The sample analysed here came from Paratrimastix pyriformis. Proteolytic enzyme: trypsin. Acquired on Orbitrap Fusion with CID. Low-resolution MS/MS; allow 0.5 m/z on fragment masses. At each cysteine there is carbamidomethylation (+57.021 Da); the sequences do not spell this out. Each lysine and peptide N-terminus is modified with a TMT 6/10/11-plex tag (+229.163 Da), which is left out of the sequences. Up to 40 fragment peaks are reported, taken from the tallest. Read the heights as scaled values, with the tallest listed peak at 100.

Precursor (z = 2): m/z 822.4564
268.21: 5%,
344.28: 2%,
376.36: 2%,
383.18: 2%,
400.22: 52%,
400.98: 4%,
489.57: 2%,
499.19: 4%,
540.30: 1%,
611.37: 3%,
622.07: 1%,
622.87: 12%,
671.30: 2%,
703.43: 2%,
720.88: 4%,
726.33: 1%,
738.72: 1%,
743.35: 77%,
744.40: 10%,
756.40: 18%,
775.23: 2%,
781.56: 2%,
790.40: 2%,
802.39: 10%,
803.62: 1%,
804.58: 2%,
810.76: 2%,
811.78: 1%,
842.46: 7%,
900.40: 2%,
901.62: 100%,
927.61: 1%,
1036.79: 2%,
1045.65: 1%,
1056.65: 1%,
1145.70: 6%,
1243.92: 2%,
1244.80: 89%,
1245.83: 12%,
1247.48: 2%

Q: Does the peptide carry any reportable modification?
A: No, nothing to report.

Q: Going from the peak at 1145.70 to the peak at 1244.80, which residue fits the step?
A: The gap is 99.10, which matches valine (V), residue mass 99.07.

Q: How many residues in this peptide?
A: It contains 14 residues.

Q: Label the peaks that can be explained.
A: y4-NH3 383.18; y4 400.22; y5 499.19; y7 743.35; y7 M+1 744.40; b6 802.39; y8 842.46; b7 901.62; b9 1145.70; b10 1244.80; b10 M+1 1245.83

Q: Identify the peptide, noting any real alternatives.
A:
- MGAVDVVPFVPVAN	0.99

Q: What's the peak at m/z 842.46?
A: m/z 842.46: y8, the last 8 residues (VPFVPVAN), charge 1+.

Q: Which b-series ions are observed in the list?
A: b6, b7, b9 and b10.

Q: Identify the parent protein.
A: Formimidoyltransferase-cyclodeaminase (PAPYR_10839, A0ABQ8U6W1), residues 85 to 98.